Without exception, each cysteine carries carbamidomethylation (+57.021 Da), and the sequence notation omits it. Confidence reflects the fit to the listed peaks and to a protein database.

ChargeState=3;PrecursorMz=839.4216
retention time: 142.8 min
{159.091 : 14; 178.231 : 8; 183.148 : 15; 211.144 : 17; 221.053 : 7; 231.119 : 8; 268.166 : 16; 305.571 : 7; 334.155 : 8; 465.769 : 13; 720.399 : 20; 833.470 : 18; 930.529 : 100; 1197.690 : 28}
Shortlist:
- YGSYNVFWTSNPGLPLLTEMVK (60%)
Precursor neutral mass: 2515.243 Da
Marked peaks: y6 at 720.399, y7 at 833.470, y8 at 930.529, y8^2 at 465.769, y11 at 1197.690, internal-LP-28 at 183.148, internal-LP at 211.144, internal-PGL at 268.166, internal-FW at 334.155, imm(W) at 159.091

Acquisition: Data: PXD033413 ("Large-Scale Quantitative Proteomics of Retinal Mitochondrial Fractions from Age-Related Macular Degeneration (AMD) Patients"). In terms of species, the sample is from Homo sapiens. Sample details: material: retinal pigment epithelium, organelle-enriched fraction; clinical group: early AMD (Minnesota Grading System stage 2). The digest was prepared with trypsin. Spectrometer: Orbitrap Fusion Lumos.